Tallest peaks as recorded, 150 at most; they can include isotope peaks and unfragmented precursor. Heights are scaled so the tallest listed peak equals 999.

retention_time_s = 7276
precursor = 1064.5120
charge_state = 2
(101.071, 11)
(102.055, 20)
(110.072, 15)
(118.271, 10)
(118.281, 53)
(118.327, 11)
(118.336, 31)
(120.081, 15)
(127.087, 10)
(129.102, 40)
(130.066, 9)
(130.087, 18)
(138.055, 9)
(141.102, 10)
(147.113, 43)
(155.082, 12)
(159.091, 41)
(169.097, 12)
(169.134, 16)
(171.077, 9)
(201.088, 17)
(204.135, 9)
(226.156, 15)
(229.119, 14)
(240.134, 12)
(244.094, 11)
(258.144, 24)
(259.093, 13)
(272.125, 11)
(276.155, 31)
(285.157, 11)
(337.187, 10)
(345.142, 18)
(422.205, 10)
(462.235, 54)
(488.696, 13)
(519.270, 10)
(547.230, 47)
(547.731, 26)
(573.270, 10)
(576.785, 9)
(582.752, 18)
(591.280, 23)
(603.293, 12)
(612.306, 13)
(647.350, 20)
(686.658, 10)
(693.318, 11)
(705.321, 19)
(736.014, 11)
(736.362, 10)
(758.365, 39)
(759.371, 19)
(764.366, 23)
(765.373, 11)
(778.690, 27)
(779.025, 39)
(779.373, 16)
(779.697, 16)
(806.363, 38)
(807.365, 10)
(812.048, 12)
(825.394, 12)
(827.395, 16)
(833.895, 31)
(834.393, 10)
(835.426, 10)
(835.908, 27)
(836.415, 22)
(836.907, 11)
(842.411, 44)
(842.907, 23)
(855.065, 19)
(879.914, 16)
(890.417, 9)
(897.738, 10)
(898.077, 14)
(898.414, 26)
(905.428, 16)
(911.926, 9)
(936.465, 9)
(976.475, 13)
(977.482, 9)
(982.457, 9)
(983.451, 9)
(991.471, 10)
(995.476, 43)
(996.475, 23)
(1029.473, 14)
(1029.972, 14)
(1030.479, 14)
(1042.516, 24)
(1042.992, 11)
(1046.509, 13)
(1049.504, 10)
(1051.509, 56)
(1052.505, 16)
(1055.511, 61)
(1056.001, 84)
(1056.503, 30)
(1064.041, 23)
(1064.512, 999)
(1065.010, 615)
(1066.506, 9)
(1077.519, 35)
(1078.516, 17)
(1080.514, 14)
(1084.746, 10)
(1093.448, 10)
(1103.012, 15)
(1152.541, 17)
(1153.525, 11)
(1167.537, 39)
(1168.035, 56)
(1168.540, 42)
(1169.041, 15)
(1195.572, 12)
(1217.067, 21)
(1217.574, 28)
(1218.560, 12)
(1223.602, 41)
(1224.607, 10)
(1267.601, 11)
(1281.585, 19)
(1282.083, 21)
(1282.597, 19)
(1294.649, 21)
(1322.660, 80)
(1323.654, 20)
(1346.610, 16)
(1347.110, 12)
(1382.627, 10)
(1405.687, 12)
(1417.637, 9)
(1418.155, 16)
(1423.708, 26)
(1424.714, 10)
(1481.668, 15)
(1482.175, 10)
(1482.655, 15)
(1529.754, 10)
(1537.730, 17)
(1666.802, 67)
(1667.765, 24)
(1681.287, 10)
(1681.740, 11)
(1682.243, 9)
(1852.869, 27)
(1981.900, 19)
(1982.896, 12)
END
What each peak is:
y1	147.113
y2	276.155
y3	462.235
y4	591.280
y5	705.321
y6	806.363
y7	905.428
y8	976.475
y9	1077.519
y13	1481.668
b5	647.350
b7	835.426
b8	936.465
b9	1051.509
b10	1152.541
b10(2+)	576.785
b11	1223.602
b11(2+)	612.306
b12	1322.660
b13	1423.708
b14	1537.730
b15	1666.802
b15(2+)	833.895
b16	1852.869
b17	1981.900
b17(2+)	991.471
y1-H2O	129.102
y1-NH3	130.087
y2-H2O	258.144
y4-H2O	573.270
b11-H2O(2+)	603.293
b13-H2O	1405.687
b15-NH3(2+)	825.394
b17-H2O(2+)	982.457
precursor-H2O(2+)	1055.511
precursor(2+)	1064.512
NE internal	244.094
TNE internal	345.142
imm. E	102.055
imm. F	120.081
imm. W	159.091
y6+i	807.365
b15(2+)+i	834.393
y8+i	977.482
b9+i	1052.505
precursor(2+)+i	1065.010
y9+i	1078.516
b11+i	1224.607
b12+i	1323.654
b13+i	1424.714
b17+i	1982.896
Sequence: RTFLETSTDTAVTNEWEK [very strong, 99%]
PTMs: none | Monoisotopic mass: 2127.0120 Da | Bonds covered: 12 of 17 | Protein match: Band 4.1-like protein 3 (EPB41L3, Q9Y2J2) | Residues: 740-757 | Species: Homo sapiens | Precursor neutral mass: 2127.009 Da | Order taken from the database: R1-E5, T6-S7

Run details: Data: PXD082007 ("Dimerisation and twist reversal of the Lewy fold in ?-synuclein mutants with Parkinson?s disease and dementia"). The sample under study is from Homo sapiens. Proteolytic enzyme: trypsin. The method of fragmentation was HCD.